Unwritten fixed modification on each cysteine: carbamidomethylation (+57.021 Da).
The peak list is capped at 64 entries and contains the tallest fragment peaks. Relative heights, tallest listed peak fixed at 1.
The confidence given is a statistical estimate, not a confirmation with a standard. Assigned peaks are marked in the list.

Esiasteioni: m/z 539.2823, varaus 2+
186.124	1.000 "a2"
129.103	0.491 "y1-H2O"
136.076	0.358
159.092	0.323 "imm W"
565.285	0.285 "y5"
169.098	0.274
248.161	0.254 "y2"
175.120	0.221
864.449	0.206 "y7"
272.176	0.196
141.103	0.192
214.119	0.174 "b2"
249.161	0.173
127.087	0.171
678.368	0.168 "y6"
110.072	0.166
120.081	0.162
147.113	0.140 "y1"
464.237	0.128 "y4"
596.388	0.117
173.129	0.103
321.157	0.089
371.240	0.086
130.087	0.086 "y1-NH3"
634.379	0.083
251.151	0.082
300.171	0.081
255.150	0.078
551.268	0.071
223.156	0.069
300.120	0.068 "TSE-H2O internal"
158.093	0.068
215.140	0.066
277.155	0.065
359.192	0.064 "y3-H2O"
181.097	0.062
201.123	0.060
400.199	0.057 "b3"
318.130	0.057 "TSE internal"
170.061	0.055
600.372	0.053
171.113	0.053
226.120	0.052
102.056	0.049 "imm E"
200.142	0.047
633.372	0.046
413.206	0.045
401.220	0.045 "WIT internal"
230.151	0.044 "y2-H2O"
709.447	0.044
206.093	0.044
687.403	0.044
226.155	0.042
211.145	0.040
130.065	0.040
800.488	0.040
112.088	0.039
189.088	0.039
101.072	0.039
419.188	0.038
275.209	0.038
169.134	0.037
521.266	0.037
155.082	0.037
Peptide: NVWITSETK, near certain, 99%
Molecular formula: C48H76N12O16
Matched intensity: 47%
Bond coverage: 6 of 8
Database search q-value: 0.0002
Protein match: DUF221 domain-containing protein (NCU06986, V5INW6)
Organism: Neurospora crassa
Neutral mass: 1076.550 Da

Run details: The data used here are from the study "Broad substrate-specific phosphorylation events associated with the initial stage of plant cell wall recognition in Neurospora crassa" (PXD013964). The sample was obtained from Neurospora crassa. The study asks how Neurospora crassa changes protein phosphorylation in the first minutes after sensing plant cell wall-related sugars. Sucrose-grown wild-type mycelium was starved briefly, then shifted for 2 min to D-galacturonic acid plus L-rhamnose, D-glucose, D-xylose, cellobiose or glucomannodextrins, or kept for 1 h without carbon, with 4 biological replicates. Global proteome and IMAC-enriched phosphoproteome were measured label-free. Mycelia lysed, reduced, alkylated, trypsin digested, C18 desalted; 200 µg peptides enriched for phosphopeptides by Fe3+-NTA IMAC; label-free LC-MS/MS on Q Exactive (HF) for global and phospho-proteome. Conditions of this sample: strain: FGSC 2489; genotype: wild type; medium: Vogel's salts, pre-grown on 2% sucrose; treatment: cellobiose; dose: 0.5%; time: 2 minute. Proteolysis was carried out with trypsin.